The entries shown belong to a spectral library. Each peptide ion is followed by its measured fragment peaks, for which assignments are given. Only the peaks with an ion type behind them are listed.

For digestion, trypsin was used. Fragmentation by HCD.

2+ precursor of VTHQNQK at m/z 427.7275
84.080 18 imm. K-NH3
110.070 35 imm. H
129.102 47 y1-H2O
130.085 29 y1-NH3
147.113 40 y1
173.128 40 a2
201.123 19 b2
327.669 100 y5++
378.193 64 y6++
389.215 21 y3
500.248 26 y4-NH3
517.272 42 y4
654.334 54 y5
Match confidence: confident

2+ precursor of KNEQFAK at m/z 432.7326
84.080 79 imm. K-NH3
129.101 100 y1-H2O
130.085 37 y1-NH3
147.111 76 y1
201.123 10 y2-NH3
218.148 26 y2
226.117 10 b2-NH3
365.218 13 y3
424.217 16 p-NH3++
483.218 13 b4-NH3
622.309 11 y5
718.349 12 b6
736.354 35 y6
Match confidence: confident